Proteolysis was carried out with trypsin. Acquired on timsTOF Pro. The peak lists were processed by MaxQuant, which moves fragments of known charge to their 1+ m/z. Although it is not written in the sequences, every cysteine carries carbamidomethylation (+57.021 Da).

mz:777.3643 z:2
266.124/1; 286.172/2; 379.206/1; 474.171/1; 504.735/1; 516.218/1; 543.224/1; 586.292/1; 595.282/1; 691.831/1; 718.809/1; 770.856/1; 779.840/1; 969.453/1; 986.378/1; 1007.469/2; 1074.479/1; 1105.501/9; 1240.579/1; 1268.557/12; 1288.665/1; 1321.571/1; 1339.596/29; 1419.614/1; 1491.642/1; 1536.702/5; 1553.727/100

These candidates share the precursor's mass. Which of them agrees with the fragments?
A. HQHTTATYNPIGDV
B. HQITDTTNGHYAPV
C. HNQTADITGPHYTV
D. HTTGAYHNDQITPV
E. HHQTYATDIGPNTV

It's B: HQITDTTNGHYAPV. b and y ions matched to peaks: 1 for A, 9 for B, 0 for C, 1 for D and 0 for E.

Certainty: confident, 99%
Peak annotations:
m/z 286.172: y3
m/z 586.292: y5
m/z 1074.479: y10
m/z 266.124: b2
m/z 379.206: b3
m/z 595.282: b5
m/z 1105.501: b10
m/z 1268.557: b11
m/z 1339.596: b12
m/z 1321.571: b12-18
m/z 1419.614: b13-17
m/z 1553.727: parent